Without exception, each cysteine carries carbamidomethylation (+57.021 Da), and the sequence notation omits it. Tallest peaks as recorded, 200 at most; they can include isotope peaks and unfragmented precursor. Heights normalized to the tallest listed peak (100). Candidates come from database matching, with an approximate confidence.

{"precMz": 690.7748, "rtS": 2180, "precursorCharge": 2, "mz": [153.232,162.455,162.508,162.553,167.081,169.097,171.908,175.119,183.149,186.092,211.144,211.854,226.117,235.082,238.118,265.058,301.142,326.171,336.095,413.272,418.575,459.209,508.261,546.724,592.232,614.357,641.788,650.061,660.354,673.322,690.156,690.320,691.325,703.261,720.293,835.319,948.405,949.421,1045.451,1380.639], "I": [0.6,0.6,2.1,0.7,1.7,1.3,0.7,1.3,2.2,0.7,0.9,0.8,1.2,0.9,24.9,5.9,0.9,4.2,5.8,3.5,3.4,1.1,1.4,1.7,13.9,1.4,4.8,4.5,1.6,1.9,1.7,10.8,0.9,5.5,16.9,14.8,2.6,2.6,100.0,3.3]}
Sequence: S(+79.97)PAPLDQPCCR (0.99)
PTMs: phosphorylation on S1 | Formula: C52H86N17O21PS2 | Explained intensity: 81% | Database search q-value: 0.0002 | Order taken from the database: S1-P2, P8-C10
What each peak is: 175.119 -> y1; 592.232 -> y4; 720.293 -> y5; 835.319 -> y6; 948.405 -> y7; 1045.451 -> y8; 265.058 -> b2; 336.095 -> b3; 703.261 -> y5-NH3; 167.081 -> b2-H3PO4; 238.118 -> b3-H3PO4; 641.788 -> precursor-H3PO4^2+; 169.097 -> int PA; 183.149 -> int PL-CO; 211.144 -> int PL; 226.117 -> int QP; 326.171 -> int PLD

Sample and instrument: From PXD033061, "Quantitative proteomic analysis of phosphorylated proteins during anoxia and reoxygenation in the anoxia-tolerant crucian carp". Sample origin: Carassius carassius. The study asks how protein phosphorylation in the brain and liver of the anoxia-tolerant crucian carp changes during anoxia and reoxygenation. Fish were kept 5 days in normoxia, 5 days in anoxia, or 5 days in anoxia followed by 1 day of reoxygenation, and phosphopeptides were quantified label-free. This deposit holds only brain runs. Sample conditions: material: brain; extract: phosphopeptides (TiO2 enrichment). Protein digestion was performed with trypsin. Instrument | Q Exactive.